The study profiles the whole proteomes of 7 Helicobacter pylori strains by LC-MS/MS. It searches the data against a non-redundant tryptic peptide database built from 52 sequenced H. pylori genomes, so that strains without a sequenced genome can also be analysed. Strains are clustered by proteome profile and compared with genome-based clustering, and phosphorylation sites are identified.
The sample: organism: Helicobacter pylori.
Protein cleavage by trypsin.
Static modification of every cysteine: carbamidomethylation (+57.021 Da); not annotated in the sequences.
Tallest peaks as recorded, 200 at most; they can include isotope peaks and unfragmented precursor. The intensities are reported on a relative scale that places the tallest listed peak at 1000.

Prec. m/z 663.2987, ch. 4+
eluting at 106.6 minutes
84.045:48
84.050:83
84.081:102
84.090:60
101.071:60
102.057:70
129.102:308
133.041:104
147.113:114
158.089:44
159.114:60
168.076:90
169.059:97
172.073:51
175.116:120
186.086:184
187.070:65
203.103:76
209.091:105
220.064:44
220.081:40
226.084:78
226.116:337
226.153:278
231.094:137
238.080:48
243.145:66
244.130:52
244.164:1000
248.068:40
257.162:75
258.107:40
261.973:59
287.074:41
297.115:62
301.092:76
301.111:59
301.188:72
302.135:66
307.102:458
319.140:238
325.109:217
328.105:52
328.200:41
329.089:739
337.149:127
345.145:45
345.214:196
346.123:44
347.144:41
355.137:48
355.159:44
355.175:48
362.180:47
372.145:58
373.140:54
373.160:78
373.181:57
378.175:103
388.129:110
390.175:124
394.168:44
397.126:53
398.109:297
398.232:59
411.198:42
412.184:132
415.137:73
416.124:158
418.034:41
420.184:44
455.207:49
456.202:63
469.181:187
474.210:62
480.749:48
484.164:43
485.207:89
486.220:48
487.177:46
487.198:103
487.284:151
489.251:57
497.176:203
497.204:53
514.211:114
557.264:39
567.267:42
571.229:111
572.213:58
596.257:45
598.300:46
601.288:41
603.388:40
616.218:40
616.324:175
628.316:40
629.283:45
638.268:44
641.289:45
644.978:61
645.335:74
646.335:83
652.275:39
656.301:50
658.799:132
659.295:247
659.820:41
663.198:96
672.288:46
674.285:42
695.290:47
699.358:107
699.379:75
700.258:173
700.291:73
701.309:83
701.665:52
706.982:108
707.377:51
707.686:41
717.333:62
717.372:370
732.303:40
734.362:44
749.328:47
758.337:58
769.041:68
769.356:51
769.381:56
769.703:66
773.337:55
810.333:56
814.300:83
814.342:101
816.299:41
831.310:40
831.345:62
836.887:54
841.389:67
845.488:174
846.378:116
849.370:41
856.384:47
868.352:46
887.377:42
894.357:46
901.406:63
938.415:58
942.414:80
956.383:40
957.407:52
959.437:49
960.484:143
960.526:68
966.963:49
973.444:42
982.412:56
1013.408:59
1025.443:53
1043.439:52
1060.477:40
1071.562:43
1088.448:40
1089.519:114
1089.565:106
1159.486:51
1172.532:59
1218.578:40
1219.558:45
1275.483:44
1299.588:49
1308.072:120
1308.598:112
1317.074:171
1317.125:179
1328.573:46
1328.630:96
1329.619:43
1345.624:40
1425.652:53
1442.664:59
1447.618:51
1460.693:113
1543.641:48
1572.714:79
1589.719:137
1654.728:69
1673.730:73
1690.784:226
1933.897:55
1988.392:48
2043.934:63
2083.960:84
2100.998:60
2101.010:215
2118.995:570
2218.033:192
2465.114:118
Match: QGCSVGENKTENQEEDKTEATAPK (near certain)
Elemental formula: C105H172N32O46S
Explained intensity: 41%
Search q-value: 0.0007
Order taken from the database: G6-E7, N8-K9, N12-Q13, A20-A22
Peaks accounted for: 147.113 [y1], 244.164 [y2], 487.284 [y5], 616.324 [y6], 717.372 [y7], 845.488 [y8], 960.484 [y9], 480.749 [y9(2+)], 1089.565 [y10], 1218.578 [y11], 1460.693 [y13], 1589.719 [y14], 1690.784 [y15], 966.963 [y17(2+)], 644.978 [y17(3+)], 2118.995 [y19], 2218.033 [y20], 769.041 [y21(3+)], 2465.114 [y22], 841.389 [y23(3+)], 186.086 [b2], 346.123 [b3], 129.102 [y1-H2O], 699.358 [y7-H2O], 601.288 [y11-NH3(2+)], 1328.630 [y12-H2O], 1442.664 [y13-H2O], 1572.714 [y14-NH3], 1673.730 [y15-NH3], 836.887 [y15-H2O(2+)], 2043.934 [y18-H2O], 2100.998 [y19-H2O], 168.076 [b2-H2O], 169.059 [b2-NH3], 328.105 [b3-H2O], 329.089 [b3-NH3], 415.137 [b4-H2O], 416.124 [b4-NH3], 514.211 [b5-H2O], 571.229 [b6-H2O], 572.213 [b6-NH3], 814.300 [b8-H2O], 942.414 [b9-H2O], 1043.439 [b10-H2O], 1543.641 [b14-H2O], 894.357 [b16-H2O(2+)], 1159.486 [b21-H2O(2+)], 101.071 [a1], 658.799 [prec-H2O(4+)], 187.070 [int(GE)], 243.145 [int(NK)], 244.130 [int(DK)], 248.068 [int(CS)], 258.107 [int(QE)], 302.135 [int(TEA)], 84.045 [Imm-E-H2O], 84.081 [Imm-K-NH3], 133.041 [Imm-C(cam)], 769.381 [y21(3+) iso1]